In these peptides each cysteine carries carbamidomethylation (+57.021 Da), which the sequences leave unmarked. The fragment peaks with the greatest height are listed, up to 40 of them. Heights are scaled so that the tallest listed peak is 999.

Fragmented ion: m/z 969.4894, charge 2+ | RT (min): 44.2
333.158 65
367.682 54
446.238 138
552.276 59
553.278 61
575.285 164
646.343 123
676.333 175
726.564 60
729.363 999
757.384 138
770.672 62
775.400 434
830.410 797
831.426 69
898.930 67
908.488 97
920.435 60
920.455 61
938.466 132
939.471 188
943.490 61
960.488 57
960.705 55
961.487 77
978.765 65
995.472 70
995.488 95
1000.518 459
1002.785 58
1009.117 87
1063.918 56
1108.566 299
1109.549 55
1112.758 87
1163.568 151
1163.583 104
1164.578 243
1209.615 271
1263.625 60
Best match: FGQIETVYGITPGGGGTQR
How sure: 0.99
PTMs: none
Chemical formula: C85H132N24O28
Theoretical neutral mass: 1936.9643 Da
Precursor error: -0.0 ppm
Share of listed intensity explained: 69%
Bond coverage: 9 of 18
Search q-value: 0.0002
Protein's organism: Candidatus Lokiarchaeum
Observed mass: 1936.964 Da
Fragment matches: b(3) = 333.158 | b(4) = 446.238 | b(5) = 575.285 | b(6) = 676.333 | y(8) = 729.363 | b(7)-H2O = 757.384 | b(7) = 775.400 | y(9) = 830.410 | b(8)-H2O = 920.455 | b(8) = 938.466 | y(10) = 943.490 | parent-H2O^2 = 960.488 | b(9) = 995.488 | y(11) = 1000.518 | b(10) = 1108.566 | y(12) = 1163.583 | b(11) = 1209.615

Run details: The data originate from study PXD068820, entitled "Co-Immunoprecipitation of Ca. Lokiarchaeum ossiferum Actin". In terms of species, the sample is from Candidatus Lokiarchaeum ossiferum. Experimental condition: material: formaldehyde-crosslinked cell lysate; treatment: IgG beads (control); extract: immunoprecipitation, on-bead digest. Protein cleavage by trypsin. Which instrument? timsTOF HT.